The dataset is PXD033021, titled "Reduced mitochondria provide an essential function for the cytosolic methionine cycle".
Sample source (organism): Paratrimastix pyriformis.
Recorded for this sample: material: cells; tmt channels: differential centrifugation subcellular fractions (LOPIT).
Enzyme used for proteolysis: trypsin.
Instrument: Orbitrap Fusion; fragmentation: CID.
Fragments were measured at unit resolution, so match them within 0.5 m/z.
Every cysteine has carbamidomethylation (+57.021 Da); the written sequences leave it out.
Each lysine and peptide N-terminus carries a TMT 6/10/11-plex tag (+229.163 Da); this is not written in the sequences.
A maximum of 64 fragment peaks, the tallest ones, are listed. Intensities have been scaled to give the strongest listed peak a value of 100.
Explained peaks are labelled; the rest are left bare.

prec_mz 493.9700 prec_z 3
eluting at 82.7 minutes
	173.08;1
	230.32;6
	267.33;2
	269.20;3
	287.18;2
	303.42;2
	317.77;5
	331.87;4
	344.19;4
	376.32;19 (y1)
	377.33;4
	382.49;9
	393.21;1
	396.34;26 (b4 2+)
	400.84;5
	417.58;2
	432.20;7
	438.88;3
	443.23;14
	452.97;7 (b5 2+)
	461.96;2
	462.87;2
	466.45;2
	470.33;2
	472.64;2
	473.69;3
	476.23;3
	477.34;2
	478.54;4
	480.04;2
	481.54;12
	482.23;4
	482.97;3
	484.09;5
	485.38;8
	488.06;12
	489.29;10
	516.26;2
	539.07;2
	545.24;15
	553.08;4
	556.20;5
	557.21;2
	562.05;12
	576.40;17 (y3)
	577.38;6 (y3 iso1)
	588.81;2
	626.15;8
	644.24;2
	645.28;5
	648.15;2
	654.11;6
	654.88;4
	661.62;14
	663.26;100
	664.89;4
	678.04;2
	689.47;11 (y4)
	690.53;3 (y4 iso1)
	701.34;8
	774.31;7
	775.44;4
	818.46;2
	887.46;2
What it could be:
* FREELSLK	99%
Mods: only the fixed ones
Elemental formula: C62[13C]8H116N14[15N]2O18
Monoisotopic mass: 1478.8863 Da
Precursor mass error: +1.3 ppm
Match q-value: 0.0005
From protein: WD40 repeat protein (PAPYR_3362, A0ABQ8UMF2)
Location: 447-454
Observed mass: 1478.888 Da
Order taken from the database: F1-E4, S6-L7